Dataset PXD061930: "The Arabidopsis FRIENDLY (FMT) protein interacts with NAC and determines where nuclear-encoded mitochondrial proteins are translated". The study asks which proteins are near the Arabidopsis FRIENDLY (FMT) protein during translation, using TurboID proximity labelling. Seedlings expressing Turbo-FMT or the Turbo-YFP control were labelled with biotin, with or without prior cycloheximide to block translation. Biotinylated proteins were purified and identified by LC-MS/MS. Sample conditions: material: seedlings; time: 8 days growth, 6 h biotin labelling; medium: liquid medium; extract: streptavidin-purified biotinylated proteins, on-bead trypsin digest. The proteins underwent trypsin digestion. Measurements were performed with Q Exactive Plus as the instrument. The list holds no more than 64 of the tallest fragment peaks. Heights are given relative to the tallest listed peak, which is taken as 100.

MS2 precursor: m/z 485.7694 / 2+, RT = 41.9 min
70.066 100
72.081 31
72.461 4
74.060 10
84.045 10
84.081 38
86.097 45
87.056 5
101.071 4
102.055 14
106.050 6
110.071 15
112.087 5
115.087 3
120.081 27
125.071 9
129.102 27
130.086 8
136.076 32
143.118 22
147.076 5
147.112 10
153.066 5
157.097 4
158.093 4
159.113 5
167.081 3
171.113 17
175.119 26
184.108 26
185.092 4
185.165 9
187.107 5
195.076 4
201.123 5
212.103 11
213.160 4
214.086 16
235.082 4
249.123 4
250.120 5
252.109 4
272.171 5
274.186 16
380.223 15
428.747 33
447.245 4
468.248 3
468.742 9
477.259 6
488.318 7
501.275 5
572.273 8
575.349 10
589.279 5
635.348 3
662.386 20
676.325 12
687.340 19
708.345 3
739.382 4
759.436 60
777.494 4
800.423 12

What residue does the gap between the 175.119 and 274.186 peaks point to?
The spacing of 99.067 matches valine (V), whose residue mass is 99.068.

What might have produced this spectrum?
NPPSSTLVR
Assignment confidence: very strong

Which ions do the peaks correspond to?
- imm P, 70.066
- imm V, 72.081
- imm T, 74.060
- imm L/I, 86.097
- a1, 87.056
- imm R-NH3, 112.087
- internal PS-CO, 157.097
- y1-NH3, 158.093
- internal PS-H2O, 167.081
- y1, 175.119
- a2, 184.108
- internal PS, 185.092
- internal LV-CO, 185.165
- b2-NH3, 195.076
- b2, 212.103
- internal LV, 213.160
- y2, 274.186
- y7 2+, 380.223
- y8 2+, 428.747
- precursor-NH3 2+, 477.259
- y4, 488.318
- y5, 575.349
- y6, 662.386
- y7, 759.436

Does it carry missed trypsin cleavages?
The peptide contains none.

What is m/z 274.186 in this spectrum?
m/z 274.186 is y2: the last 2 residues (VR), charge 1+.

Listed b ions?
b2.

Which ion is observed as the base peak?
The ion imm P gives the peak at m/z 70.066; it corresponds to the immonium ion of proline.